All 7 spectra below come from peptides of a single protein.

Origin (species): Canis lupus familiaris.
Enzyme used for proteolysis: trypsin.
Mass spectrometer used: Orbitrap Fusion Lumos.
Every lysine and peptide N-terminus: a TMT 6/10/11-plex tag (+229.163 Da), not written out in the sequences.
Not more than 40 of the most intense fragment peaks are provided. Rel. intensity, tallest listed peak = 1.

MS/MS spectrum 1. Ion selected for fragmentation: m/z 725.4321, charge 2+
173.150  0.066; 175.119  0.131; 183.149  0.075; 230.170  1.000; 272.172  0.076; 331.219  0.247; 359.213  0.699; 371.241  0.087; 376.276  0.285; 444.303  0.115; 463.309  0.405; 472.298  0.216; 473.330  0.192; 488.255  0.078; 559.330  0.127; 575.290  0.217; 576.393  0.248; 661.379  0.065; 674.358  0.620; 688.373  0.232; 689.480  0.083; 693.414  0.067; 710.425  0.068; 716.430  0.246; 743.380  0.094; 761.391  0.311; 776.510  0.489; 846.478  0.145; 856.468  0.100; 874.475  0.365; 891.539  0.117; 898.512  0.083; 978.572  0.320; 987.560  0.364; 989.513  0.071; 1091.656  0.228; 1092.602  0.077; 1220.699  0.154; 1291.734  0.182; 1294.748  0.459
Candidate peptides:
  EISDSLLSK (99%)
Annotated peaks: 376.276 is y1, 463.309 is y2, 576.393 is y3, 689.480 is y4, 776.510 is y5, 891.539 is y6, 978.572 is y7, 1091.656 is y8, 359.213 is b1, 472.298 is b2, 559.330 is b3, 674.358 is b4, 761.391 is b5, 874.475 is b6, 987.560 is b7, 743.380 is b5-H2O, 856.468 is b6-H2O, 331.219 is a1, 444.303 is a2, 846.478 is a6, 716.430 is precursor-H2O++, 230.170 is whole tag

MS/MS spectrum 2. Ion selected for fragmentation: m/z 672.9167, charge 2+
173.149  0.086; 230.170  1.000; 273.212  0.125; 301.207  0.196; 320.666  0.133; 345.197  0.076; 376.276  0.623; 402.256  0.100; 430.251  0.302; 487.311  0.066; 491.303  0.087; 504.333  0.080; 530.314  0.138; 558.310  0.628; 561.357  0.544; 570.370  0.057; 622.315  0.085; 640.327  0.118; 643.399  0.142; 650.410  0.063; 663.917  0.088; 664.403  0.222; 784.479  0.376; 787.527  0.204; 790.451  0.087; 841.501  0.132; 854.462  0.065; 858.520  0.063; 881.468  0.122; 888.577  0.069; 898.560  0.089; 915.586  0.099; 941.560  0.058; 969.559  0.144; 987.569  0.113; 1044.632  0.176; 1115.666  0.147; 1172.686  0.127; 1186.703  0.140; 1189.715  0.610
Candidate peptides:
  AEQLLGQK (99%)
Annotated peaks: 376.276 is y1, 504.333 is y2, 561.357 is y3, 787.527 is y5, 915.586 is y6, 1044.632 is y7, 301.207 is b1, 430.251 is b2, 558.310 is b3, 784.479 is b5, 841.501 is b6, 969.559 is b7, 487.311 is y2-NH3, 898.560 is y6-NH3, 273.212 is a1, 402.256 is a2, 530.314 is a3, 941.560 is a7, 663.917 is precursor-H2O++, 664.403 is precursor-NH3++, 230.170 is whole tag

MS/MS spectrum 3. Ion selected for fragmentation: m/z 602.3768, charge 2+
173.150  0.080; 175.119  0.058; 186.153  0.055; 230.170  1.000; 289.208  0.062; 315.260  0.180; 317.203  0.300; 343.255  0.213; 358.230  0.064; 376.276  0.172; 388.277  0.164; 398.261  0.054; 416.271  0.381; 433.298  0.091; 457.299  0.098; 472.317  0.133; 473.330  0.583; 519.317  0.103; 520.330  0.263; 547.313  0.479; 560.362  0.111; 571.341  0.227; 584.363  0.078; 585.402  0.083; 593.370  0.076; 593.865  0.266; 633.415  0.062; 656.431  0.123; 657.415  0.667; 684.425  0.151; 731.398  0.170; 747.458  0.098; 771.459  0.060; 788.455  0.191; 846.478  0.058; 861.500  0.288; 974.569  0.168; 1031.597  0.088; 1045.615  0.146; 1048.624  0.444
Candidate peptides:
  INNISGK (99%)
Annotated peaks: 376.276 is y1, 433.298 is y2, 520.330 is y3, 633.415 is y4, 747.458 is y5, 861.500 is y6, 343.255 is b1, 457.299 is b2, 571.341 is b3, 684.425 is b4, 771.459 is b5, 416.271 is y2-NH3, 315.260 is a1, 656.431 is a4, 593.370 is precursor-H2O++, 593.865 is precursor-NH3++, 230.170 is whole tag

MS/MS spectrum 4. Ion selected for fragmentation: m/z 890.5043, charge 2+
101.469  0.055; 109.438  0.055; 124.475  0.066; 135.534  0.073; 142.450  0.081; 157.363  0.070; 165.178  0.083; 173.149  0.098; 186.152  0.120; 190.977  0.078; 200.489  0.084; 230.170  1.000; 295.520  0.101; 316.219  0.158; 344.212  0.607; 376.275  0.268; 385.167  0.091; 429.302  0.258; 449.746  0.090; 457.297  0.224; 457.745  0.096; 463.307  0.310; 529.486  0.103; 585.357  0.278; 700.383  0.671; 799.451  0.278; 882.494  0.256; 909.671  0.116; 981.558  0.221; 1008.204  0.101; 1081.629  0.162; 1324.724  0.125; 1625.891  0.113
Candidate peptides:
  NIQDVYNQISK (99%)
Annotated peaks: 376.275 is y1, 463.307 is y2, 981.558 is y6, 344.212 is b1, 457.297 is b2, 585.357 is b3, 700.383 is b4, 799.451 is b5, 316.219 is a1, 429.302 is a2, 230.170 is whole tag

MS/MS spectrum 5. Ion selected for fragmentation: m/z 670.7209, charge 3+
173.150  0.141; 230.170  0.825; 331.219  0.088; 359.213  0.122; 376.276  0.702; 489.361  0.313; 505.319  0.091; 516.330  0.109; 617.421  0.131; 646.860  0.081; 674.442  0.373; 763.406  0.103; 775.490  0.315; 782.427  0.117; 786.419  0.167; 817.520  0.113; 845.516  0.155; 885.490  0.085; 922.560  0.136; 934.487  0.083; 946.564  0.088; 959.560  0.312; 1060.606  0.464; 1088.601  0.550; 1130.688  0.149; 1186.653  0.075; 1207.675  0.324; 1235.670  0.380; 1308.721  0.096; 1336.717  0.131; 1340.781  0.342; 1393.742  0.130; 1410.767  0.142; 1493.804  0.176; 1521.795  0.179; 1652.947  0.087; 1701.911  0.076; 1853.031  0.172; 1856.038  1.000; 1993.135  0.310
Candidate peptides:
  EKENEFTGQLK (99%)
Annotated peaks: 376.276 is y1, 489.361 is y2, 617.421 is y3, 674.442 is y4, 775.490 is y5, 922.560 is y6, 359.213 is b1, 845.516 is b3, 959.560 is b4, 1088.601 is b5, 1235.670 is b6, 1336.717 is b7, 1393.742 is b8, 1521.795 is b9, 331.219 is a1, 817.520 is a3, 1060.606 is a5, 1207.675 is a6, 1308.721 is a7, 1493.804 is a9, 230.170 is whole tag

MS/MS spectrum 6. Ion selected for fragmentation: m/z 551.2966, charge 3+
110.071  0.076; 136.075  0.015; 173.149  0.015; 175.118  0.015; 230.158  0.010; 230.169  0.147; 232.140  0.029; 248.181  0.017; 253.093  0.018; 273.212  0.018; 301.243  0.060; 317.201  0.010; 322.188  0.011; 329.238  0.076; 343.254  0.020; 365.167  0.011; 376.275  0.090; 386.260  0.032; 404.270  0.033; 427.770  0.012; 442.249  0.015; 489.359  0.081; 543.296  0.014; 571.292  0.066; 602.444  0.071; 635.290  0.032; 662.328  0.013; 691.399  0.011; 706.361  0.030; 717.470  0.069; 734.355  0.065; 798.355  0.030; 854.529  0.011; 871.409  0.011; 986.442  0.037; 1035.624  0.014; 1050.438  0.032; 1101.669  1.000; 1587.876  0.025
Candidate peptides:
  M(+15.99)EEYHDLLK (99%)
Annotated peaks: 376.275 is y1, 489.359 is y2, 602.444 is y3, 717.470 is y4, 854.529 is y5, 427.770 is y5++, 635.290 is b3, 798.355 is b4, 1050.438 is b6, 442.249 is b2-CH4SO, 571.292 is b3-CH4SO, 734.355 is b4-CH4SO, 871.409 is b5-CH4SO, 986.442 is b6-CH4SO, 110.071 is Imm-H, 136.075 is Imm-Y, 230.169 is whole tag

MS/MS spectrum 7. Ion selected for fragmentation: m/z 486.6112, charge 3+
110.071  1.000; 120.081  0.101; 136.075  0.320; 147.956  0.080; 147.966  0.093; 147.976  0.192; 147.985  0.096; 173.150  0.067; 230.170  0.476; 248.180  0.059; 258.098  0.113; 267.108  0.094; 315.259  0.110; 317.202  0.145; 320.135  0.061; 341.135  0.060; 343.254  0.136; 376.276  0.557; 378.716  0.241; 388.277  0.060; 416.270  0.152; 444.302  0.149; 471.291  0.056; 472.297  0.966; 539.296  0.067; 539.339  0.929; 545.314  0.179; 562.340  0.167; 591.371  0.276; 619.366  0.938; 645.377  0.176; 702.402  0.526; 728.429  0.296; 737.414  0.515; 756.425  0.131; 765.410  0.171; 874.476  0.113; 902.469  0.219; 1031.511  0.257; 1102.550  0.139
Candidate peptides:
  LEFHYYK (99%)
Annotated peaks: 376.276 is y1, 539.339 is y2, 702.402 is y3, 343.254 is b1, 472.297 is b2, 619.366 is b3, 756.425 is b4, 378.716 is b4++, 315.259 is a1, 444.302 is a2, 591.371 is a3, 728.429 is a4, 110.071 is Imm-H, 120.081 is Imm-F, 136.075 is Imm-Y, 230.170 is whole tag

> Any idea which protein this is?
Nesprin-2 (SYNE2, A0A8C0PFU1).